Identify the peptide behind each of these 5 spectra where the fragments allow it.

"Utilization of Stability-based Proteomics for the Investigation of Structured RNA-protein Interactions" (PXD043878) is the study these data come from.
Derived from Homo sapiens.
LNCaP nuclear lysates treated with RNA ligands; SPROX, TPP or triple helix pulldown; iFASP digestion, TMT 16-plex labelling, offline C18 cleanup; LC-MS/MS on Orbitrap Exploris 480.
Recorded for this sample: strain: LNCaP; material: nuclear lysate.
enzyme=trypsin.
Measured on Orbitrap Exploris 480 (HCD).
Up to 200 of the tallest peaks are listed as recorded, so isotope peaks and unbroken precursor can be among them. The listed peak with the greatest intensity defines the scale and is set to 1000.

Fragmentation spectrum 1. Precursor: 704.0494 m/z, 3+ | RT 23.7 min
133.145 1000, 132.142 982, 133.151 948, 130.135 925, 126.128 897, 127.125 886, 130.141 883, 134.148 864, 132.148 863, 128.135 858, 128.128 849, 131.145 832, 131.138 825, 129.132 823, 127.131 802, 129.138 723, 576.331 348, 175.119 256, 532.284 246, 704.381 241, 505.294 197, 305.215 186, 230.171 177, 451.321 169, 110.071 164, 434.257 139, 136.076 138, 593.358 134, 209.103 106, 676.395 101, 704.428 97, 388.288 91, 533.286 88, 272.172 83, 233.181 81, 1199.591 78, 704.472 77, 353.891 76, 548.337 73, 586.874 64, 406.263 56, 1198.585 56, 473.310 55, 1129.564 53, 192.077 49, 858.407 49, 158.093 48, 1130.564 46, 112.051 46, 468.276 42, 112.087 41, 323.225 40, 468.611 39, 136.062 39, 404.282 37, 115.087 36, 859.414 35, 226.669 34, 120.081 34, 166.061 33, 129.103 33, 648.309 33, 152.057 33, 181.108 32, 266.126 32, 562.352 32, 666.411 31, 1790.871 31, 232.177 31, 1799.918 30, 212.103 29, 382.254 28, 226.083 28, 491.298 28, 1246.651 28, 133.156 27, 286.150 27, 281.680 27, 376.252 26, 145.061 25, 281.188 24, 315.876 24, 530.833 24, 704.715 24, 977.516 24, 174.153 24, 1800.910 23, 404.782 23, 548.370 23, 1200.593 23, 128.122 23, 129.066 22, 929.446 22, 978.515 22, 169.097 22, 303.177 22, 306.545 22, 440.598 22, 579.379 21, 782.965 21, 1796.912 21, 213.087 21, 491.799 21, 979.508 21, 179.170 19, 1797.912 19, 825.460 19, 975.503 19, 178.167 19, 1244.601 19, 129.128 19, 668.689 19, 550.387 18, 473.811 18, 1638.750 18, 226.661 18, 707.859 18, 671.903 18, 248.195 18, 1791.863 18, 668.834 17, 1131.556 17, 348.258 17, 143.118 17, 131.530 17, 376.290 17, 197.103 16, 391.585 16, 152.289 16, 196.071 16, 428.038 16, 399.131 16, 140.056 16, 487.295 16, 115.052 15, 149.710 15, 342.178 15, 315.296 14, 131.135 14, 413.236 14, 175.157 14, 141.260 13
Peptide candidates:
- [TMTpro]-EK[TMTpro]DISAPNDGTAQR (99%)
Calculated mass: 2109.1311 Da
Precursor mass error: -2.3 ppm
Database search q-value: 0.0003
Fragment annotation: 112.087 immonium R-NH3, 126.128 reporter ion, 127.125 reporter ion, 127.131 reporter ion, 128.122 reporter ion, 128.128 reporter ion, 128.135 reporter ion, 129.128 reporter ion, 129.132 reporter ion, 129.138 reporter ion, 130.135 reporter ion, 130.141 reporter ion, 131.135 reporter ion, 131.138 reporter ion, 131.145 reporter ion, 132.142 reporter ion, 132.148 reporter ion, 133.145 reporter ion, 133.151 reporter ion, 133.156 reporter ion, 134.148 reporter ion, 158.093 y1-NH3, 175.119 y1, 286.150 y2-NH3, 303.177 y2, 305.215 intact tag, 406.263 a1, 434.257 b1, 491.298 b3^2+, 491.799 b3^2+ isotope, 532.284 y5, 533.286 y5 isotope, 858.407 y8, 859.414 y8 isotope, 929.446 y9, 1129.564 y11, 1130.564 y11 isotope

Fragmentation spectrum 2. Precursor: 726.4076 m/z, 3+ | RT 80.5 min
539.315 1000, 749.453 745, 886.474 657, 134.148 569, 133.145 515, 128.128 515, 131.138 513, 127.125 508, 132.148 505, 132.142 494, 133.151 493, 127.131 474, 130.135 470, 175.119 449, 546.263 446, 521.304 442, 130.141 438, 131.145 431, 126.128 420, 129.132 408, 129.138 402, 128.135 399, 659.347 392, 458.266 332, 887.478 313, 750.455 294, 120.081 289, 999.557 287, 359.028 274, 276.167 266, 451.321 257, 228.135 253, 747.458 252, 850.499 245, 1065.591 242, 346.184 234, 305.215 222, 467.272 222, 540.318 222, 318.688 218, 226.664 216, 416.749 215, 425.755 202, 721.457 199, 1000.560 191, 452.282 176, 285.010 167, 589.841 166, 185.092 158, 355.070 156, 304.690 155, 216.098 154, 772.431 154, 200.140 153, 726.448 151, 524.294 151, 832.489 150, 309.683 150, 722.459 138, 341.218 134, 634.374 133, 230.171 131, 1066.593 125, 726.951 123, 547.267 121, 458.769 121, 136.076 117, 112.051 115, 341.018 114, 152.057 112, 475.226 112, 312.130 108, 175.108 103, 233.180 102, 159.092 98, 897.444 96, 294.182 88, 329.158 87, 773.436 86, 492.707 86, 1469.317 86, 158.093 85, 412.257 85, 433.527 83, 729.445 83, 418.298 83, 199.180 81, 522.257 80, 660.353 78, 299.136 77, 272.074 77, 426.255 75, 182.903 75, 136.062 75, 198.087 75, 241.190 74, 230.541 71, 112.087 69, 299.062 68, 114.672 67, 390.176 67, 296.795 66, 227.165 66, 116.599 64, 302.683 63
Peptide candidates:
- [TMTpro]-FSPLTTNLINLLAENGR (99%)
Calculated mass: 2176.2177 Da
Precursor mass error: -7.7 ppm
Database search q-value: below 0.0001
Fragment annotation: 112.087 immonium R-NH3, 120.081 immonium F, 126.128 reporter ion, 127.125 reporter ion, 127.131 reporter ion, 128.128 reporter ion, 128.135 reporter ion, 129.132 reporter ion, 129.138 reporter ion, 130.135 reporter ion, 130.141 reporter ion, 131.138 reporter ion, 131.145 reporter ion, 132.142 reporter ion, 132.148 reporter ion, 133.145 reporter ion, 133.151 reporter ion, 134.148 reporter ion, 158.093 y1-NH3, 175.119 y1, 185.092 SP internal, 198.087 TN-H2O internal, 200.140 NL-CO internal, 216.098 TN internal, 228.135 NL internal, 305.215 intact tag, 329.158 y3-NH3, 341.218 NLI internal, 346.184 y3, 412.257 NLLA internal, 452.282 b1, 475.226 y4, 521.304 b2-H2O, 539.315 b2, 540.318 b2 isotope, 546.263 y5, 547.267 y5 isotope, 659.347 y6, 660.353 y6 isotope, 721.457 a4, 722.459 a4 isotope, 749.453 b4, 750.455 b4 isotope, 772.431 y7, 773.436 y7 isotope, 832.489 b5-H2O, 850.499 b5, 886.474 y8, 887.478 y8 isotope, 999.557 y9, 1000.560 y9 isotope, 1065.591 b7, 1066.593 b7 isotope

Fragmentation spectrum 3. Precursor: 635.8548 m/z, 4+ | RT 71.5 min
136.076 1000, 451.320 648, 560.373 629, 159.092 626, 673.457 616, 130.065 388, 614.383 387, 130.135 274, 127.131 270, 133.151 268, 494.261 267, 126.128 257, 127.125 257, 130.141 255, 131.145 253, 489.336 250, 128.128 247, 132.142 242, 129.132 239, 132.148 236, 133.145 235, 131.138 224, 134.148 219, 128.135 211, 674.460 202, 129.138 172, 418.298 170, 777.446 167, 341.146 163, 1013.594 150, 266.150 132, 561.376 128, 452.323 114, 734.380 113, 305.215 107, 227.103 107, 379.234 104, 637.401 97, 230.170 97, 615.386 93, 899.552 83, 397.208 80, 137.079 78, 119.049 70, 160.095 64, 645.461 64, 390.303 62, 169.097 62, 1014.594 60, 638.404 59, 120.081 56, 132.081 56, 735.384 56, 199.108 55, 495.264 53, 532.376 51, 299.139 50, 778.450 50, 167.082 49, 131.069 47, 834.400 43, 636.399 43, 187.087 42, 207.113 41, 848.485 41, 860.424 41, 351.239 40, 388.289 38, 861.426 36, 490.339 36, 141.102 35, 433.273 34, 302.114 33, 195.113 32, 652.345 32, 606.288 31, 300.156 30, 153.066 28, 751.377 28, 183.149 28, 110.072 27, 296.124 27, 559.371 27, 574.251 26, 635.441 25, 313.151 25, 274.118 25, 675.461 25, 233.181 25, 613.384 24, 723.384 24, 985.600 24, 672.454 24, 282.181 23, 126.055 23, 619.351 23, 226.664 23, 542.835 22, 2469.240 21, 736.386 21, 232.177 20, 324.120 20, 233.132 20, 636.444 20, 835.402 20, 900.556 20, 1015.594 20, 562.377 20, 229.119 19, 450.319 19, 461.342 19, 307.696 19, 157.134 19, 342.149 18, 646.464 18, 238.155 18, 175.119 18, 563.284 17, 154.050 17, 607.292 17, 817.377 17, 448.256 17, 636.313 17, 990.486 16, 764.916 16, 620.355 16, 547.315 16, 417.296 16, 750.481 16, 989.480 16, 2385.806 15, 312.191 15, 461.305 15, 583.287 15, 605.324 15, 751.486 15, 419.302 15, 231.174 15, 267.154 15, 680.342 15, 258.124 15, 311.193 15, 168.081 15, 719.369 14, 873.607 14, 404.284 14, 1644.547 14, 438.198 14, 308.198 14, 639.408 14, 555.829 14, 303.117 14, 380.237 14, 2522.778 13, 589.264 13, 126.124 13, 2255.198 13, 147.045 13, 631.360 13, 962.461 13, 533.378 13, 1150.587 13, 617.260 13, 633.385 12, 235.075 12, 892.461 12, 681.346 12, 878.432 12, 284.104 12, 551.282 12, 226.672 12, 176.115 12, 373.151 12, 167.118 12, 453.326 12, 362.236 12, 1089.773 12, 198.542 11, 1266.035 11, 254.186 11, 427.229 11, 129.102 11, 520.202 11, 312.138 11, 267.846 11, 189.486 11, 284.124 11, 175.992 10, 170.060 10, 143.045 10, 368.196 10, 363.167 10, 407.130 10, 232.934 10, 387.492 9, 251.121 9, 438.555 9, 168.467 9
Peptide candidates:
- [TMTpro]-LAALPENPPAIDWAYYK[TMTpro] (99%)
Calculated mass: 2539.3972 Da
Precursor mass error: -2.8 ppm
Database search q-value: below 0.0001
Fragment annotation: 126.124 reporter ion, 126.128 reporter ion, 127.125 reporter ion, 127.131 reporter ion, 128.128 reporter ion, 128.135 reporter ion, 129.132 reporter ion, 129.138 reporter ion, 130.135 reporter ion, 130.141 reporter ion, 131.138 reporter ion, 131.145 reporter ion, 132.142 reporter ion, 132.148 reporter ion, 133.145 reporter ion, 133.151 reporter ion, 134.148 reporter ion, 136.076 immonium Y, 137.079 immonium Y isotope, 141.102 PA-CO internal, 159.092 immonium W, 160.095 immonium W isotope, 167.118 PP-CO internal, 169.097 PA internal, 195.113 PP internal, 199.108 PE-CO internal, 227.103 PE internal, 229.119 ID internal, 258.124 WA internal, 266.150 PPA internal, 267.154 PPA internal isotope, 274.118 DW-CO internal, 282.181 ALP internal, 300.156 AID internal, 302.114 DW internal, 303.117 DW internal isotope, 305.215 intact tag, 307.696 y2^2+, 308.198 y2^2+ isotope, 341.146 PEN internal, 342.149 PEN internal isotope, 373.151 DWA internal, 379.234 PPAI internal, 380.237 PPAI internal isotope, 390.303 a1, 397.208 PAID internal, 418.298 b1, 419.302 b1 isotope, 438.198 PENP internal, 451.320 y1, 452.323 y1 isotope, 453.326 y1 2nd isotope, 461.342 a2, 489.336 b2, 490.339 b2 isotope, 494.261 PPAID internal, 495.264 PPAID internal isotope, 532.376 a3, 533.378 a3 isotope, 560.373 b3, 561.376 b3 isotope, 562.377 b3 2nd isotope, 583.287 PAIDW internal, 606.288 PENPPA internal, 607.292 PENPPA internal isotope, 614.383 y2, 615.386 y2 isotope, 645.461 a4, 646.464 a4 isotope, 673.457 b4, 674.460 b4 isotope, 675.461 b4 2nd isotope, 680.342 PPAIDW internal, 681.346 PPAIDW internal isotope, 777.446 y3, 778.450 y3 isotope, 848.485 y4, 899.552 b6, 900.556 b6 isotope, 985.600 a7, 1013.594 b7, 1014.594 b7 isotope, 1015.594 b7 2nd isotope

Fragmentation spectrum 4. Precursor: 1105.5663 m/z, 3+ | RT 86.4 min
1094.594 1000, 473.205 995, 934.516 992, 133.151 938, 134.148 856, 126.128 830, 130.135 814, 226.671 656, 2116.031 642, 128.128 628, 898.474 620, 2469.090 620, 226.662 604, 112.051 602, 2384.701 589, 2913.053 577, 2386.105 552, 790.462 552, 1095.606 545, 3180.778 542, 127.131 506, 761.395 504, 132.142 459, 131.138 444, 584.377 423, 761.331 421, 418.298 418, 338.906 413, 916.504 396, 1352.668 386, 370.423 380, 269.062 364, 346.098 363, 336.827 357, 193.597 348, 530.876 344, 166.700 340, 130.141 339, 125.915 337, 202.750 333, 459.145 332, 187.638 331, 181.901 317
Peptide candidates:
- [TMTpro]-LLGSDGSPLM[Oxidation]DMLQLAEEPVPQAGQELR (35%)
- [TMTpro]-LLGSDGSPLMDM[Oxidation]LQLAEEPVPQAGQELR (25%)
- another sequence or form (40%)
Fragment annotation under the best match: 126.128 reporter ion, 127.131 reporter ion, 128.128 reporter ion, 130.135 reporter ion, 130.141 reporter ion, 131.138 reporter ion, 132.142 reporter ion, 133.151 reporter ion, 134.148 reporter ion, 418.298 b1, 473.205 PLM[Oxidation]D internal, 790.462 b5, 898.474 y8, 916.504 b7-H2O, 934.516 b7, 1094.594 y10, 1095.606 y10 isotope, 1352.668 y12

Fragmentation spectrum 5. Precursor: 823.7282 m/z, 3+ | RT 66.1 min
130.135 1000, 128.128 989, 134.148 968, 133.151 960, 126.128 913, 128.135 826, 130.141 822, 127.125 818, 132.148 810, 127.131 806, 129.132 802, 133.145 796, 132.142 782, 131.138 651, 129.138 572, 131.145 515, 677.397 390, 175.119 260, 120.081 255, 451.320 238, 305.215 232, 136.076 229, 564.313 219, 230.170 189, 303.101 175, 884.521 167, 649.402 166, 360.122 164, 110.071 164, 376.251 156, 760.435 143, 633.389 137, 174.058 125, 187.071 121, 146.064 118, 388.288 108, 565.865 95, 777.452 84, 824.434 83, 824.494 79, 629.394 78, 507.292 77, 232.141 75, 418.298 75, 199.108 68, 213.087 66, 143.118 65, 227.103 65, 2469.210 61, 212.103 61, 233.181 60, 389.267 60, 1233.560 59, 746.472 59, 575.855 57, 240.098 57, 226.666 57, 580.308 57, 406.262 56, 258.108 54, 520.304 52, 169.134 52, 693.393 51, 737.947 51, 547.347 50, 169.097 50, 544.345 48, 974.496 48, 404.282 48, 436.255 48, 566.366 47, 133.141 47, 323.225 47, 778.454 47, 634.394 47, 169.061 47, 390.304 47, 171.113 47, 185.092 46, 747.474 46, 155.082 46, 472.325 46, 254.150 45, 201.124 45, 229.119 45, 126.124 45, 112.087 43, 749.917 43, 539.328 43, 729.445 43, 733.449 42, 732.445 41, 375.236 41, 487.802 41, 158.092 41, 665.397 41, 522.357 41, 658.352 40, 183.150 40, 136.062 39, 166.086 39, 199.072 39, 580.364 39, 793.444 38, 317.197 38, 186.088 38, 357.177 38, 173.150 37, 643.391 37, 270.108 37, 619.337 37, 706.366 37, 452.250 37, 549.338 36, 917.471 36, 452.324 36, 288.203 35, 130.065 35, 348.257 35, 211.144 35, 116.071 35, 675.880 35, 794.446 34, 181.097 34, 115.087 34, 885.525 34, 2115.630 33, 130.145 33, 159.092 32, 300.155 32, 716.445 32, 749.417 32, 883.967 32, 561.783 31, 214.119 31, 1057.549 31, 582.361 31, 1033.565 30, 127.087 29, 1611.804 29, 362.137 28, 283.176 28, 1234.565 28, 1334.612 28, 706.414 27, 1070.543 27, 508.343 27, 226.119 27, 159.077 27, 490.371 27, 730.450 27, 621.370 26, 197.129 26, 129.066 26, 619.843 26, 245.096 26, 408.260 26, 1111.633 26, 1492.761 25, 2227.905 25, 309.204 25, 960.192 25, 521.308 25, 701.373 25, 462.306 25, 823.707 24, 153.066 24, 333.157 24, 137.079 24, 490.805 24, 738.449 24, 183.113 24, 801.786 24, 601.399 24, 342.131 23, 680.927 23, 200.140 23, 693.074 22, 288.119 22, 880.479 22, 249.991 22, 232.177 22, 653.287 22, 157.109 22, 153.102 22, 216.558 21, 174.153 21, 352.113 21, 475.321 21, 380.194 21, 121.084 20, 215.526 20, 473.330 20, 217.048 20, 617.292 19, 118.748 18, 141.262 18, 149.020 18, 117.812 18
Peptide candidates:
- [Acetyl]-MEGLDDGPDFLSEEDRGLK[TMTpro] (90%)
Calculated mass: 2468.1702 Da
Precursor mass error: -3.0 ppm
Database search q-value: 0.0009
Fragment annotation: 112.087 immonium R-NH3, 120.081 immonium F, 121.084 immonium F isotope, 126.124 reporter ion, 126.128 reporter ion, 127.125 reporter ion, 127.131 reporter ion, 128.128 reporter ion, 128.135 reporter ion, 129.132 reporter ion, 129.138 reporter ion, 130.135 reporter ion, 130.141 reporter ion, 130.145 reporter ion, 131.138 reporter ion, 131.145 reporter ion, 132.142 reporter ion, 132.148 reporter ion, 133.141 reporter ion, 133.145 reporter ion, 133.151 reporter ion, 134.148 reporter ion, 146.064 a1, 174.058 b1, 303.101 b2, 305.215 intact tag, 360.122 b3, 389.267 y4^2+, 451.320 y1, 452.324 y1 isotope, 619.337 y8^2+, 619.843 y8^2+ isotope, 675.880 y9^2+, 749.417 y10^2+, 749.917 y10^2+ isotope, 883.967 y13^2+